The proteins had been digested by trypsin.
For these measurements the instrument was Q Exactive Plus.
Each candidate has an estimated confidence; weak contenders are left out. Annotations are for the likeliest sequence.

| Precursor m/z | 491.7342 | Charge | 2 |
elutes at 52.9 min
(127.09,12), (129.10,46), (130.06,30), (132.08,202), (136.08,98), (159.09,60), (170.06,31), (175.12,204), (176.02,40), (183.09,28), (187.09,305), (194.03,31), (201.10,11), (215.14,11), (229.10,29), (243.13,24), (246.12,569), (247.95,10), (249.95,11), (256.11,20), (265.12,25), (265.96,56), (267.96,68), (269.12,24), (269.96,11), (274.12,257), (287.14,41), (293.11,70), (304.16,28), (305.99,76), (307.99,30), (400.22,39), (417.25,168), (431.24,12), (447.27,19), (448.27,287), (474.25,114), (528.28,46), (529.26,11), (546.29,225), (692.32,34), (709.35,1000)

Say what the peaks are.
175.12 -> y1 +R | 304.16 -> y2 +E | 417.25 -> y3 +I | 546.29 -> y4 +E | 709.35 -> y5 +Y | 274.12 -> b2 +SW | 287.14 -> y2-NH3 | 400.22 -> y3-NH3 | 528.28 -> y4-H2O | 529.26 -> y4-NH3 | 692.32 -> y5-NH3 | 256.11 -> b2-H2O | 246.12 -> a2 | 215.14 -> internal EI-CO | 243.13 -> internal EI | 265.12 -> internal YE-CO | 293.11 -> internal YE | 136.08 -> immonium Y | 159.09 -> immonium W

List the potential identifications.
1) SWYEIER (prob. 99%)

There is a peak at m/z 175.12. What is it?
m/z 175.12 = y1; the last residue (R), charge 1+.

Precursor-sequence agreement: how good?
The error is -1.8 ppm relative to the theoretical m/z of 491.7351.